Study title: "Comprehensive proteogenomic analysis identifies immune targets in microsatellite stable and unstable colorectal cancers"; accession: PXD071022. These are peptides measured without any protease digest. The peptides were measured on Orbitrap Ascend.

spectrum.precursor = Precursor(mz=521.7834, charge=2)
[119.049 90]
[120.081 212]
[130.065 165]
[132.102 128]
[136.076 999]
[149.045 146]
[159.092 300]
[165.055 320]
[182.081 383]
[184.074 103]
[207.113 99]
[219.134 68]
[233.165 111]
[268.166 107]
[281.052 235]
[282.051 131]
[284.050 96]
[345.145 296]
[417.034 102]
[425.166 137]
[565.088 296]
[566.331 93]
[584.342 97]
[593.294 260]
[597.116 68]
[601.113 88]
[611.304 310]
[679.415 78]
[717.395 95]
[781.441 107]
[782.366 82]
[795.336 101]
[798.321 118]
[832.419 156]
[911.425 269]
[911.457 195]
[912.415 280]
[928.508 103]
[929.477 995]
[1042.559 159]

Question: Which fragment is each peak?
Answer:
  929.477 y8
  120.081 Imm-F
  911.457 b8
  1042.559 parent
  832.419 y7
  132.102 y1
  717.395 y6
  219.134 y2

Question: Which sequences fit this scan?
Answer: IPDFLTHSL (prob. 99%)

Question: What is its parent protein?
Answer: Phosphatidylinositol-3,5-bisphosphate 3-phosphatase MTMR14 (MTMR14, Q8NCE2), residues 283 to 291.

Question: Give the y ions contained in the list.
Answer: y1, y2, y6, y7 and y8.

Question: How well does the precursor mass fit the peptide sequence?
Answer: The calculated value is m/z 521.7820, and the resulting error is +2.6 ppm.